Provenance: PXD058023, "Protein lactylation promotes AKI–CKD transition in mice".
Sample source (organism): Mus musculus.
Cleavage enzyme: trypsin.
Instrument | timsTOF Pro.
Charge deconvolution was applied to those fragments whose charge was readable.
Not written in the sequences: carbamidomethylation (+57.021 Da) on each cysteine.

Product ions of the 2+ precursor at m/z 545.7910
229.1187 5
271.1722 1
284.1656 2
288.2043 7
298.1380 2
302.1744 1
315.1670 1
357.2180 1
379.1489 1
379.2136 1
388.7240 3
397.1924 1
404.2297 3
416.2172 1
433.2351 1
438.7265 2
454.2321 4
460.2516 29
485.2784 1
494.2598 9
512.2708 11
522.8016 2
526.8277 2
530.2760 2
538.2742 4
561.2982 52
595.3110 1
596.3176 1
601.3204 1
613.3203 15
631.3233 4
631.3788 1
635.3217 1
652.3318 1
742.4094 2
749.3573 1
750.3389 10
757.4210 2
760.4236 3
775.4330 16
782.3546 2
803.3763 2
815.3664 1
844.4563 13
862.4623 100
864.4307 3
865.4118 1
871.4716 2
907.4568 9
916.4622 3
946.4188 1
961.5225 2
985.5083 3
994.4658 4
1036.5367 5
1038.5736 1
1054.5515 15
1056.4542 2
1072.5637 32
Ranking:
1. EVSK[hydroxyisobutyryl]TGDLR (0.90)
Mods: hydroxyisobutyrylation on K4; Formula: C45H79N13O18; Mass error: +0.8 ppm; Species: Mus musculus
Annotation: 288.2043 -> y2, 460.2516 -> y4, 561.2982 -> y5, 775.4330 -> y6, 862.4623 -> y7, 961.5225 -> y8, 229.1187 -> b2, 530.2760 -> b4, 631.3233 -> b5, 803.3763 -> b7, 916.4622 -> b8, 271.1722 -> y2-NH3, 757.4210 -> y6-H2O, 379.2136 -> y6-H2O(2+), 844.4563 -> y7-H2O, 298.1380 -> b3-H2O, 512.2708 -> b4-H2O, 613.3203 -> b5-H2O